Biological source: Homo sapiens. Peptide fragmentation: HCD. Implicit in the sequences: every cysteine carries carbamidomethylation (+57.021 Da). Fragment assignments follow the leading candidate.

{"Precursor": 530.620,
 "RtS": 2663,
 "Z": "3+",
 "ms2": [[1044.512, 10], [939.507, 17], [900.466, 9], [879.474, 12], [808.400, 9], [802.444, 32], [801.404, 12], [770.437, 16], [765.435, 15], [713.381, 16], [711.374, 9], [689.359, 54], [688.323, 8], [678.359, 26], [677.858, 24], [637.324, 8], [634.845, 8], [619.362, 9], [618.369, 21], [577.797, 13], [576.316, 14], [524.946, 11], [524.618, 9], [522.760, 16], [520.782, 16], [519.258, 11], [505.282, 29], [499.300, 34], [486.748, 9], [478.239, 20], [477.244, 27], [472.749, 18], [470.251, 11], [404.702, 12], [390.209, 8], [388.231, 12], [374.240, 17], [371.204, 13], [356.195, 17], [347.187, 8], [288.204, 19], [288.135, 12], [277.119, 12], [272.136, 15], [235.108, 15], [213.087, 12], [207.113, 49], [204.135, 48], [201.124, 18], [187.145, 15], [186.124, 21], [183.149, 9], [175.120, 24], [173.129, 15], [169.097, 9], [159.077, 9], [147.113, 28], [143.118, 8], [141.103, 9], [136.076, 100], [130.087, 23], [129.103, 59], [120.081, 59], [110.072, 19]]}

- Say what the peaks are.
  y1 at 147.113, y2 at 204.135, y4 at 374.240, y5 at 505.282, y6 at 618.369, y7 at 765.435, y8 at 879.474, b2 at 272.136, b3 at 371.204, b4 at 499.300, b6 at 711.374, b6++ at 356.195, b8++ at 486.748, b11++ at 637.324, y1-H2O at 129.103, y1-NH3 at 130.087, y2-H2O at 186.124, b6-H2O++ at 347.187, b7-NH3 at 808.400, b7-NH3++ at 404.702, b8-NH3++ at 478.239, parent-H2O+++ at 524.618, parent-NH3+++ at 524.946, imm F at 120.081

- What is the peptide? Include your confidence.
  #1 RDVKPDNFLMGLGK (0.90)